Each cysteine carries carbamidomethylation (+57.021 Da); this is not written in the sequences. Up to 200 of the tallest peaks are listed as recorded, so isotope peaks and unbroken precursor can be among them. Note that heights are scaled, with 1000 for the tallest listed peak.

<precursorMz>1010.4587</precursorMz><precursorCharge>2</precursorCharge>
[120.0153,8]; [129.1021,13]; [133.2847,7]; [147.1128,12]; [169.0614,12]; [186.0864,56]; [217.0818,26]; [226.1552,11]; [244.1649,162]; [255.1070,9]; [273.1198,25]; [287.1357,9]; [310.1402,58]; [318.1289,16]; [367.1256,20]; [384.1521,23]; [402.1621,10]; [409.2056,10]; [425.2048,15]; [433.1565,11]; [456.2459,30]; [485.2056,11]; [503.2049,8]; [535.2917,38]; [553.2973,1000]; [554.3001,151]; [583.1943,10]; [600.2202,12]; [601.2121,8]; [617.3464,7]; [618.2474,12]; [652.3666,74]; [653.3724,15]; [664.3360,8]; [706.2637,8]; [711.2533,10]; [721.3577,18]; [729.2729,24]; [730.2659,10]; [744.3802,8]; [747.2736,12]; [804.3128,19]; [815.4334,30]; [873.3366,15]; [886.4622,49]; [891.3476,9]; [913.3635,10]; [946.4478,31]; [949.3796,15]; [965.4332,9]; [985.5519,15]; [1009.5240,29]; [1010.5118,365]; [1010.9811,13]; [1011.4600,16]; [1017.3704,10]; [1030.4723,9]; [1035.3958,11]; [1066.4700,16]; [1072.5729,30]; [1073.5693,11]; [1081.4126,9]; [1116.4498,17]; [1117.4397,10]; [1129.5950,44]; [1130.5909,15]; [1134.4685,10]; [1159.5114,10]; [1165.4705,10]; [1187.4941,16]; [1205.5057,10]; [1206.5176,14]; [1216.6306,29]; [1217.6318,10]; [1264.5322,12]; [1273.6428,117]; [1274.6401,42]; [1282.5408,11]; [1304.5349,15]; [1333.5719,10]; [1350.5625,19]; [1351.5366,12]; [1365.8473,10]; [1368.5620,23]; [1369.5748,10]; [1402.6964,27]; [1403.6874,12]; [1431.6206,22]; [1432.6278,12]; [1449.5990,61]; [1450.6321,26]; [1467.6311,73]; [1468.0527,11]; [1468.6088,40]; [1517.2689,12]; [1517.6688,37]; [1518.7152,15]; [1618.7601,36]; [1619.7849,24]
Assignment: GQSETDEGSGSVAYVPPDPK - very strong
Molecular formula: C85H130N22O35
Share of listed intensity explained: 74%
Backbone bonds with an ion: 17 of 19
Peak assignments: 553.2973: y5, 244.1649: y2, 554.3001: y5 isotope, 1273.6428: y13, 652.3666: y6, 1467.6311: b15, 1449.5990: b15-H2O, 310.1402: int(PPD), 186.0864: b2, 886.4622: y8, 1129.5950: y11, 1274.6401: y13 isotope, 535.2917: y5-H2O, 1618.7601: y16, 815.4334: y7, 1072.5729: y10, 456.2459: y4, 1216.6306: y12, 1402.6964: y14, 217.0818: int(SE), 273.1198: b3, 729.2729: b7-H2O, 1368.5620: b14, 384.1521: b4-H2O, 1350.5625: b14-H2O, 804.3128: b8, 1116.4498: b12-H2O, 318.1289: int(SET), 1187.4941: b13-H2O, 653.3724: y6 isotope, 1130.5909: y11 isotope, 985.5519: y9, 873.3366: b9-H2O, 1206.5176: b13 isotope, 129.1021: y1-H2O, 169.0614: b2-NH3, 618.2474: b6, 747.2736: b7, 147.1128: y1, 1351.5366: b14-NH3, 600.2202: b6-H2O, 1035.3958: b11, 226.1552: y2-H2O, 485.2056: b5-H2O, 433.1565: int(SETD), 1073.5693: y10 isotope, 1217.6318: y12 isotope, 1017.3704: b11-H2O, 1117.4397: b12-NH3, 1134.4685: b12, 402.1621: b4, 1369.5748: b14 isotope, 1205.5057: b13, 730.2659: b7-NH3, 255.1070: b3-H2O, 891.3476: b9, 503.2049: b5, 601.2121: b6-NH3

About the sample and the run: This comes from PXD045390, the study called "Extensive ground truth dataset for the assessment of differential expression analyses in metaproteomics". The proteins had been digested by trypsin. For these measurements the instrument was Orbitrap Exploris 480 and fragmentation was done by HCD.